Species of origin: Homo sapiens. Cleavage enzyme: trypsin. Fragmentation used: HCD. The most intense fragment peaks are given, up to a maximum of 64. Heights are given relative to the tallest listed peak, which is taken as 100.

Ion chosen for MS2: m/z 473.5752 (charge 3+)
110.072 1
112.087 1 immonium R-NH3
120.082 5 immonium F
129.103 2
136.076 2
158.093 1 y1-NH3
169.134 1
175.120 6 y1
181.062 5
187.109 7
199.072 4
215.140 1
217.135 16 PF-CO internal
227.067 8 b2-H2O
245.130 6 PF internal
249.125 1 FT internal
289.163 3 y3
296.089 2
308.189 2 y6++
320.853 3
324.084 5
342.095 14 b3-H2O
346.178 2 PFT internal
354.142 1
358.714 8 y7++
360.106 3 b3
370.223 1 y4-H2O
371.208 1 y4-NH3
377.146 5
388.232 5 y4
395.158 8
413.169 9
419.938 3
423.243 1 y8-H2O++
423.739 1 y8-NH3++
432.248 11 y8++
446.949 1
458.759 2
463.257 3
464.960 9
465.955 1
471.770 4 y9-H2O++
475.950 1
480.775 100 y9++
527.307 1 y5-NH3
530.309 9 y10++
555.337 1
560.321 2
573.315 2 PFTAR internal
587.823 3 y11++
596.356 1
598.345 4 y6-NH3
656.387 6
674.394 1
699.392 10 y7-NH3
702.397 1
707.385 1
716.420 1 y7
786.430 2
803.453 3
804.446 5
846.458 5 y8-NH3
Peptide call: EDDVPFTARVGGR, very high, 99%
Elemental formula: C60H95N19O21 | Theoretical neutral mass: 1417.6950 Da | Error: +6.2 ppm | Cleavages seen: 9 of 12 | Protein match: GATOR1 complex protein NPRL3 (NPRL3, Q12980) | Location: 425-437 | Neutral mass: 1417.704 Da